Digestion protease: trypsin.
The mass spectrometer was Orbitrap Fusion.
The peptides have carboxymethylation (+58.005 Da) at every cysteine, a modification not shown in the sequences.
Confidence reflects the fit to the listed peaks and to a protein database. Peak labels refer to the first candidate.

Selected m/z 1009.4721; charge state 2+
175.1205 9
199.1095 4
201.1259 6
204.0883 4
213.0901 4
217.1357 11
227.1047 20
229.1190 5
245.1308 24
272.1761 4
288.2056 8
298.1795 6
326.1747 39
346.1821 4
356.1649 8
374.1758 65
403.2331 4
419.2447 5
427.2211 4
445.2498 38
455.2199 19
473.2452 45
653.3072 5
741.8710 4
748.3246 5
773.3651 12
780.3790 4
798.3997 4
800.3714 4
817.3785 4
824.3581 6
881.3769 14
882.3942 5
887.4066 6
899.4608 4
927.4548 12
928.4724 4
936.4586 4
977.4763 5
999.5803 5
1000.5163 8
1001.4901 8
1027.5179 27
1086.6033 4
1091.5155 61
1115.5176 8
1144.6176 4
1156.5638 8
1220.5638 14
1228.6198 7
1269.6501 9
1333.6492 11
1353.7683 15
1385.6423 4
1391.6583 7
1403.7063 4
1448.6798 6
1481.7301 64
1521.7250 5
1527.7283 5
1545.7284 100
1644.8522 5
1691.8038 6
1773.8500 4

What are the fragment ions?
y1: 175.1205
internal PE-CO: 199.1095
internal EV-CO: 201.1259
internal PD: 213.0901
a2: 217.1357
internal PE: 227.1047
internal EV: 229.1190
b2: 245.1308
internal PEV: 326.1747
a3: 346.1821
b3-H2O: 356.1649
b3: 374.1758
y3: 419.2447
a4: 445.2498
internal PDLE: 455.2199
b4: 473.2452
y13 2+: 773.3651
b7: 798.3997
y7-CH4SO: 817.3785
y6: 824.3581
y7: 881.3769
y15 2+: 887.4066
a8: 899.4608
b8: 927.4548
y9-CH4SO: 1027.5179
y9: 1091.5155
y10-CH4SO: 1156.5638
y10: 1220.5638
y11-CH4SO: 1269.6501
y11: 1333.6492
y12: 1448.6798
y13-CH4SO: 1481.7301
y13-H2O: 1527.7283
y13: 1545.7284
y15: 1773.8500

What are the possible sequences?
  FPEVPDLEPLGPM[Oxidation]CPFR (99%)

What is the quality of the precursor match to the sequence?
Taking 1009.4735 as the calculated m/z, the error equals -1.4 ppm.

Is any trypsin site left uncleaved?
It has none.

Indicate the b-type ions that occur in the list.
b2, b3, b4, b7 and b8.

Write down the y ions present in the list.
y1, y3, y6, y7, y9, y10, y11, y12, y13 and y15.